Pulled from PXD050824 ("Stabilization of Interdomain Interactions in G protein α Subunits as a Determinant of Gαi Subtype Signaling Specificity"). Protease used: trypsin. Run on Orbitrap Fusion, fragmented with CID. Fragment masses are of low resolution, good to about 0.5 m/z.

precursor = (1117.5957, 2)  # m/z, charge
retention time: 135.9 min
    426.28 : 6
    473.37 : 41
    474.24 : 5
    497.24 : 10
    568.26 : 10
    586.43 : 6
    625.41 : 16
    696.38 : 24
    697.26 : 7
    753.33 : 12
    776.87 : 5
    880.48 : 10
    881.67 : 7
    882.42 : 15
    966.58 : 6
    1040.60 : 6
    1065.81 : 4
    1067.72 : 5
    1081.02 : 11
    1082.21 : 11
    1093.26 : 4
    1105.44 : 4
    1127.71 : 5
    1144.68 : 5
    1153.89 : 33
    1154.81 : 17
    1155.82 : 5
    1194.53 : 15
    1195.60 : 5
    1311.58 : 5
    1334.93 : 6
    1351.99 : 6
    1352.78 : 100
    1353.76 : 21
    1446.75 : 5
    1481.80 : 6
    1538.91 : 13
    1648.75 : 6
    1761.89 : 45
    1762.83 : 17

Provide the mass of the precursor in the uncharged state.
Subtract 1.00728 from the m/z and multiply the result by 2: 2233.177 Da.

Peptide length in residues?
Number of residues: 21.

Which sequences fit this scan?
#1 [Acetyl]-AAAVAAAGAGEPQSPDELLPK[TMT6plex]: 99%

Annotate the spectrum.
- y2, 473.37
- y3, 586.43
- y7, 1040.60
- y8, 1127.71
- y10, 1352.78
- y11, 1481.80
- y12, 1538.91
- b5, 426.28
- b6, 497.24
- b7, 568.26
- b8, 625.41
- b9, 696.38
- b10, 753.33
- b11, 882.42
- b14, 1194.53
- b18, 1648.75
- b19, 1761.89
- y2 isotope, 474.24
- b9 isotope, 697.26
- b14 isotope, 1195.60
- y10 isotope, 1353.76
- b19 isotope, 1762.83